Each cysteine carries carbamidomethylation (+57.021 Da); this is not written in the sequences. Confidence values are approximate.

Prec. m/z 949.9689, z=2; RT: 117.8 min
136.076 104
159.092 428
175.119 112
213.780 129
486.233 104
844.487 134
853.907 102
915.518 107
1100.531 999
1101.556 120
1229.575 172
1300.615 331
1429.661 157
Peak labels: 175.12 y1 +R; 1100.53 y9; 1229.58 y10 +E; 1300.62 y11 +A; 1429.66 y12 +E; 486.23 internal GLWE; 159.09 W immonium
Suggested sequence: LGLWEAEPWGDILEDR
Est. probability: 90%
Chemical formula: C87H127N21O27
Monoisotopic mass: 1897.9210 Da
Error: +1.2 ppm
Share of listed intensity explained: 77%
Cleavages seen: 5 of 15
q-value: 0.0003
Neutral mass: 1897.923 Da
Order not shown by the fragments: L1-W4, P8-D15

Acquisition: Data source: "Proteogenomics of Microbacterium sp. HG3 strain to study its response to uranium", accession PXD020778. The analysed material came from Microbacterium sp. Sample conditions: strain: HG3. Enzymatic digestion was performed using trypsin. Source instrument: Q Exactive HF.